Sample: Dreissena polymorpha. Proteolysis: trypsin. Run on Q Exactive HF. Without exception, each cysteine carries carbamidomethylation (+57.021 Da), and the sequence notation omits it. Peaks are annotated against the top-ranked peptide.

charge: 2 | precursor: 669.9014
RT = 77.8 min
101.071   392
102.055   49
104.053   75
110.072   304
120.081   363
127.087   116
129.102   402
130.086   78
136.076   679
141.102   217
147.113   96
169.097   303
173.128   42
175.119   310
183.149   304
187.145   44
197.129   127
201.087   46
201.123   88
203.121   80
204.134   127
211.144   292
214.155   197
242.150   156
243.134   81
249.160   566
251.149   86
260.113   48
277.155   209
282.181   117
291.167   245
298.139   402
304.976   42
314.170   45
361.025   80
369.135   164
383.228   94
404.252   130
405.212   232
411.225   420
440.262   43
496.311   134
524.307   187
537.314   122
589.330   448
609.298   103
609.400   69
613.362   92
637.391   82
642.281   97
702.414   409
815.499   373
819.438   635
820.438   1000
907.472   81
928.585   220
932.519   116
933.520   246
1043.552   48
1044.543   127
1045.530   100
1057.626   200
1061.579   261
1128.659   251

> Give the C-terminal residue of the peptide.
K = lysine.

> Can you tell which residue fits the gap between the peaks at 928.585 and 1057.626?
Observed 129.041, residue mass 129.043, matched to glutamate (E).

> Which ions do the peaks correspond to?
{"y1 +K": 147.11, "y2 +G": 204.13, "y3 +S": 291.17, "y4 +L": 404.25, "y6 +GQ": 589.33, "y7 +L": 702.41, "y8 +L": 815.50, "y9 +L": 928.59, "y10 +E": 1057.63, "y11 +A": 1128.66, "y12^2+ +P": 613.36, "b2 +LP": 211.14, "b3 +A": 282.18, "b4 +E": 411.23, "b5 +L": 524.31, "b6 +L": 637.39, "y1-H2O": 129.10, "y1-NH3": 130.09, "a2": 183.15, "a4": 383.23, "a5": 496.31, "a6": 609.40, "internal-PAE": 298.14, "internal-AEL": 314.17, "Q immonium": 101.07, "E immonium": 102.06}

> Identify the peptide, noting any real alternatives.
LPAELLLGQLSGK (confidence 99%)
Probable co-eluting peptide: YIQLPLFSAER [z=2] - y1 175.12, b2 277.16, b3 405.21, y5 609.30, y7 819.44, y8 932.52